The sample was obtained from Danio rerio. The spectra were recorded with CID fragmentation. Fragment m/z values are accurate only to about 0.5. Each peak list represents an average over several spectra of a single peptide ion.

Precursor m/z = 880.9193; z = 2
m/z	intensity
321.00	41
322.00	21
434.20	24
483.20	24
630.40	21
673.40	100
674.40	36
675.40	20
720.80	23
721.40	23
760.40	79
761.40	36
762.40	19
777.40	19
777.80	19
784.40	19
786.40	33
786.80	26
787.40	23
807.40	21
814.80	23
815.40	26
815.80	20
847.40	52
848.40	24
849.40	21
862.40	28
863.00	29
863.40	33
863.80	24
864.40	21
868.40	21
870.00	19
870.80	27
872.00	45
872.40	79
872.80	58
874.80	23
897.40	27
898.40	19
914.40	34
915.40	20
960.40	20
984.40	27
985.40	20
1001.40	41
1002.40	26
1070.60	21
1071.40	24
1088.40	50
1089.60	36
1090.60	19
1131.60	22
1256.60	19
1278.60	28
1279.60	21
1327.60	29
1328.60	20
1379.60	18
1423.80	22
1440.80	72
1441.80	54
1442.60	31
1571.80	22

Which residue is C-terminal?
Residue: asparagine (N).

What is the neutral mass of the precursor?
By the relation M = (m/z − 1.00728) × 2, M is 1759.824 Da.

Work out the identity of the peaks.
321.00 y3 | 434.20 y4 | 483.20 b4 | 630.40 b5 | 673.40 y7 | 674.40 y7 iso1 | 760.40 y8 | 761.40 y8 iso1 | 784.40 b7-NH3 | 847.40 y9 | 848.40 y9 iso1 | 872.00 precursor-H2O++ | 872.80 precursor-NH3++ | 897.40 b8-NH3 | 898.40 b8-NH3 iso1 | 914.40 b8 | 915.40 b8 iso1 | 960.40 y10 | 984.40 b9-NH3 | 985.40 b9-NH3 iso1 | 1001.40 b9 | 1002.40 b9 iso1 | 1070.60 b10-H2O | 1071.40 b10-NH3 | 1088.40 b10 | 1089.60 b10 iso1 | 1131.60 y12 | 1256.60 b12 | 1278.60 y13 | 1279.60 y13 iso1 | 1327.60 b13 | 1328.60 b13 iso1 | 1379.60 y14 | 1423.80 b14-NH3 | 1440.80 b14 | 1441.80 b14 iso1 | 1571.80 b15

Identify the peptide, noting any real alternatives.
YFATFGNLSSPAAIMGN
How sure: 99%
Lower-ranked matches: nothing close

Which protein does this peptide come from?
Hemoglobin subunit beta-1 (ba1, Q90486), residues 42 to 58; the same sequence is also encoded elsewhere (other genes: 1).

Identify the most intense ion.
mz=673.40; ion=y7; description=the last 7 residues (PAAIMGN), charge 1+

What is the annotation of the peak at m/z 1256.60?
At m/z 1256.60: b12, corresponding to the first 12 residues (YFATFGNLSSPA), charge 1+.